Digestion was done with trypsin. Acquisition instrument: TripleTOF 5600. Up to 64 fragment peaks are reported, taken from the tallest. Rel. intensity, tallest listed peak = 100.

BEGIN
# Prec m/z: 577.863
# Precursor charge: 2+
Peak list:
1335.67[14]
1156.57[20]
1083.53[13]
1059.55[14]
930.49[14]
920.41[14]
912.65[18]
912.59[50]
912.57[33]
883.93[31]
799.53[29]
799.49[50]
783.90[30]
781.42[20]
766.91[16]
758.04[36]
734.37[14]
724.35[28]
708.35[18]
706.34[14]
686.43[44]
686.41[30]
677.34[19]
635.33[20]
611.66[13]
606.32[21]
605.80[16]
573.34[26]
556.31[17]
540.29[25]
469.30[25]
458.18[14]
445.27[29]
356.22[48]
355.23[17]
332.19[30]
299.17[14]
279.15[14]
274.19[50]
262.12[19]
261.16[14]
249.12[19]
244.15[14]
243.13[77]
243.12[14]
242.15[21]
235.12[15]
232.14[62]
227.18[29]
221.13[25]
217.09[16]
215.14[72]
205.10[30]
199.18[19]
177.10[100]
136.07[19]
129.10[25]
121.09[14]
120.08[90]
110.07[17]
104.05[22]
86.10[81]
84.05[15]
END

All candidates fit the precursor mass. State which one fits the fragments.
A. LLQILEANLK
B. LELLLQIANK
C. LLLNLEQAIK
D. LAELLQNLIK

B, namely LELLLQIANK. How many b and y ions match? 3 for A, 10 for B, 1 for C and 0 for D.

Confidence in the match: firm
Labelled peaks: Imm-L/I 86.10, b2 243.13, a2 215.14, y7 799.49, y8 912.59, b3 356.22, y6 686.43, y3 332.19, y4 445.27, y5 573.34, y1-H2O 129.10, b4 469.30, y5-NH3 556.31, Imm-E-H2O 84.05, y2 261.16